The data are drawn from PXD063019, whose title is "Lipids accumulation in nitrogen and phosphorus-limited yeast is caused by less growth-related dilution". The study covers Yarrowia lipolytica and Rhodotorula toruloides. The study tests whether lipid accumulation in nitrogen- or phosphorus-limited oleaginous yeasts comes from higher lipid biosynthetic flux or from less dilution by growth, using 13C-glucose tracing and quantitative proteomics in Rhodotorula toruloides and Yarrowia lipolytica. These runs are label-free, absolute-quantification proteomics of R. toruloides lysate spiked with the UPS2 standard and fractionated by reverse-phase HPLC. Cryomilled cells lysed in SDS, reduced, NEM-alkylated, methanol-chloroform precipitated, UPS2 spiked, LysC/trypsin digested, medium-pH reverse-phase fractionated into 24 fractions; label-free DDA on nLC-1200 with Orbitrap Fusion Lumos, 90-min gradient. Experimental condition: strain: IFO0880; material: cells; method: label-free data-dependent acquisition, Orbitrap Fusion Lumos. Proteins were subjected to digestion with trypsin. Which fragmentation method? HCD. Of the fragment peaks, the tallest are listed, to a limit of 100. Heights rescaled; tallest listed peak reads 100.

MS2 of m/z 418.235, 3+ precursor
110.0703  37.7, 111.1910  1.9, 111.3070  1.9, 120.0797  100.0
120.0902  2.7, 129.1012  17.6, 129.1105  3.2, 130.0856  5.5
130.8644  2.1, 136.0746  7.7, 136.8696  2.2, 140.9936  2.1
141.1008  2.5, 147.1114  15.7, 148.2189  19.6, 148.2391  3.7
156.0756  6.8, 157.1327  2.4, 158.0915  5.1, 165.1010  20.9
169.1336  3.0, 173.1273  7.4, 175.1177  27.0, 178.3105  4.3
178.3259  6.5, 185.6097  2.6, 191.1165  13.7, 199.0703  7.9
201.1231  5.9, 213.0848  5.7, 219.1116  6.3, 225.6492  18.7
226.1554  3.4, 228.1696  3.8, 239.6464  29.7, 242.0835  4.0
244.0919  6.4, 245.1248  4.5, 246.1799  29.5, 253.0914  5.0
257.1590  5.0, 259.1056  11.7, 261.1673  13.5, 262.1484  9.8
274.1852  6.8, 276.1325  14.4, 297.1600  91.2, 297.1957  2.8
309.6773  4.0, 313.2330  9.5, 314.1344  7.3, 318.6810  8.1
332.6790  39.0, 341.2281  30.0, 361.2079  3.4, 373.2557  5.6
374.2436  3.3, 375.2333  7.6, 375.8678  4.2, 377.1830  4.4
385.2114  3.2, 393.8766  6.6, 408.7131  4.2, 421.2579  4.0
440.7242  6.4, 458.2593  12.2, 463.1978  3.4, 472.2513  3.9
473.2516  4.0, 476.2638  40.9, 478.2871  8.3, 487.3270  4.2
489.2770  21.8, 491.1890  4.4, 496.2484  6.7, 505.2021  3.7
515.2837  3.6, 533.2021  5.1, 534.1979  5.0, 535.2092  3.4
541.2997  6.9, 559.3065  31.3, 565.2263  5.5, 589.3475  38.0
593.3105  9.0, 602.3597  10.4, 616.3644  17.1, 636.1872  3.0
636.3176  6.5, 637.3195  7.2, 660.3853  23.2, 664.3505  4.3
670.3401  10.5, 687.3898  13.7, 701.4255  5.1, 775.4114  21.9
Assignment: RALHDALCVVR
Chance of being right: 80%
Next best: RALHDAICVVR (confidence 15%)
Neutral mass: 1251.683 Da
What each peak is under the best match: 110.0703 imm(H), 158.0915 y1-NH3, 175.1177 y1, 239.6464 b4²⁺, 257.1590 y2-NH3, 274.1852 y2, 297.1600 b5²⁺, 313.2330 a3, 332.6790 b6²⁺, 341.2281 b3, 373.2557 y3, 440.7242 b8²⁺, 476.2638 y4, 478.2871 b4, 589.3475 y5, 593.3105 b5, 660.3853 y6, 664.3505 b6, 775.4114 y7